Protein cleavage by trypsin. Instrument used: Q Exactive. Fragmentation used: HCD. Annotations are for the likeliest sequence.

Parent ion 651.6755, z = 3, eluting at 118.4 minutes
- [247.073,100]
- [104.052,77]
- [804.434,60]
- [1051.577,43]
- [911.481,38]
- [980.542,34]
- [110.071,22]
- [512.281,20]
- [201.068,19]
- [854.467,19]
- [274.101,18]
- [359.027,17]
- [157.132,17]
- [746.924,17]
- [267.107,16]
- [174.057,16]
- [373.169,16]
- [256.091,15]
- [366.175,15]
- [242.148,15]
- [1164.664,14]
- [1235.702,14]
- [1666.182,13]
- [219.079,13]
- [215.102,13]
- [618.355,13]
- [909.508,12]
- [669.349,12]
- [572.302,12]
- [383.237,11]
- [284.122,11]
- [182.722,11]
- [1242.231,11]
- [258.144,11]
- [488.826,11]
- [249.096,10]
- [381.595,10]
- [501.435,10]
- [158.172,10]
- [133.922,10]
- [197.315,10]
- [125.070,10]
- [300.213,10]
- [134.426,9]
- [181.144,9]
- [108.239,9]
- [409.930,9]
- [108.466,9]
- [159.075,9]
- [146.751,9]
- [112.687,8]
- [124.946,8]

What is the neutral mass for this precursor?
In daltons, 1952.005, from (m/z − 1.00728) × 3.

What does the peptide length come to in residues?
It contains 19 residues.

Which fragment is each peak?
104.052 (imm M), 110.071 (imm H), 159.075 (internal SA), 215.102 (internal DV), 219.079 (a2), 242.148 (internal AVA), 247.073 (b2), 249.096 (internal EH-H2O), 256.091 (internal DSA-H2O), 258.144 (internal SAV), 267.107 (internal EH), 274.101 (internal DSA), 366.175 (internal VEH), 373.169 (internal VDSA), 383.237 (y3), 512.281 (y4), 618.355 (y12++), 746.924 (y15++), 804.434 (y16++), 909.508 (y8), 911.481 (y18++), 980.542 (y9), 1051.577 (y10), 1164.664 (y11), 1235.702 (y12)

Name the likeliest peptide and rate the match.
MDVDSAVALAAANLVEHVK
Conf.: 0.99

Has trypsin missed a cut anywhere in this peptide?
Count: 0.

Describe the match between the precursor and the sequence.
Referenced to the computed m/z of 651.6752, the error is +0.5 ppm.

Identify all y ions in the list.
y3, y4, y8, y9, y10, y11, y12, y15, y16 and y18.

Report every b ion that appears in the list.
b2.